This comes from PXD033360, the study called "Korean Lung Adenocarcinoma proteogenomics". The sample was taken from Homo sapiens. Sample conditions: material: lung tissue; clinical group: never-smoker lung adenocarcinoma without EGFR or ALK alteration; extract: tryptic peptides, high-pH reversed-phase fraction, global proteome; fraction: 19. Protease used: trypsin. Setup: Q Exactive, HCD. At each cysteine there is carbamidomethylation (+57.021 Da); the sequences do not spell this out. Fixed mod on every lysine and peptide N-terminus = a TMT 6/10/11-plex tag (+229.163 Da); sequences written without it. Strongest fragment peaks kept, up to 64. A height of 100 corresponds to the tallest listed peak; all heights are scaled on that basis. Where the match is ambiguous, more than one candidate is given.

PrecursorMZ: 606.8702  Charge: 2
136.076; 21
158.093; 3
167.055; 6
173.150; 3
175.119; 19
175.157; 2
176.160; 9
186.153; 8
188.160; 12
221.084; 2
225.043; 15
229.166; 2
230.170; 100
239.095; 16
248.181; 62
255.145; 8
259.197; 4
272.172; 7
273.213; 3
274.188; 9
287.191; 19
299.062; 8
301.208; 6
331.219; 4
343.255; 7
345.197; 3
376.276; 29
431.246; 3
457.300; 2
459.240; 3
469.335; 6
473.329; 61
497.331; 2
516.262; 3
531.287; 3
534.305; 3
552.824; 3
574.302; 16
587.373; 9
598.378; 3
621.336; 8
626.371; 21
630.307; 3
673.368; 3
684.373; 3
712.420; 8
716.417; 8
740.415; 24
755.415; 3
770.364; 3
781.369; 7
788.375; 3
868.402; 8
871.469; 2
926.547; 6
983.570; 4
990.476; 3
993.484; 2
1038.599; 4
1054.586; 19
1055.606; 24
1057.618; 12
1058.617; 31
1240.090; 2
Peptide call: GPLENPK
Chance of being right: 0.95
Modified residues: only the fixed ones
Molecular formula: C49[13C]8H95N11[15N]2O15
Calculated mass: 1211.7280 Da
Precursor mass error: -1.7 ppm
Share of listed intensity explained: 42%
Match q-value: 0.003
Source protein: Dimethyladenosine transferase 2, mitochondrial (TFB2M, Q9H5Q4)
Organism: Homo sapiens
Observed mass: 1211.726 Da
What each peak is:
136.076; 21 (unknown)
158.093; 3 (unknown)
167.055; 6 (unknown)
173.150; 3 (unknown)
175.119; 19 (unknown)
175.157; 2 (unknown)
176.160; 9 (unknown)
186.153; 8 (unknown)
188.160; 12 (unknown)
221.084; 2 (unknown)
225.043; 15 (unknown)
229.166; 2 (unknown)
230.170; 100 (cleaved tag)
239.095; 16 (unknown)
248.181; 62 (unknown)
255.145; 8 (unknown)
259.197; 4 (a1)
272.172; 7 (unknown)
273.213; 3 (unknown)
274.188; 9 (unknown)
287.191; 19 (b1)
299.062; 8 (unknown)
301.208; 6 (unknown)
331.219; 4 (unknown)
343.255; 7 (unknown)
345.197; 3 (unknown)
376.276; 29 (y1)
431.246; 3 (unknown)
457.300; 2 (unknown)
459.240; 3 (unknown)
469.335; 6 (a3)
473.329; 61 (y2)
497.331; 2 (b3)
516.262; 3 (unknown)
531.287; 3 (unknown)
534.305; 3 (unknown)
552.824; 3 (unknown)
574.302; 16 (unknown)
587.373; 9 (y3)
598.378; 3 (a4)
621.336; 8 (unknown)
626.371; 21 (b4)
630.307; 3 (unknown)
673.368; 3 (unknown)
684.373; 3 (unknown)
712.420; 8 (a5)
716.417; 8 (y4)
740.415; 24 (b5)
755.415; 3 (unknown)
770.364; 3 (unknown)
781.369; 7 (unknown)
788.375; 3 (unknown)
868.402; 8 (unknown)
871.469; 2 (unknown)
926.547; 6 (y6)
983.570; 4 (unknown)
990.476; 3 (unknown)
993.484; 2 (unknown)
1038.599; 4 (unknown)
1054.586; 19 (unknown)
1055.606; 24 (unknown)
1057.618; 12 (unknown)
1058.617; 31 (unknown)
1240.090; 2 (unknown)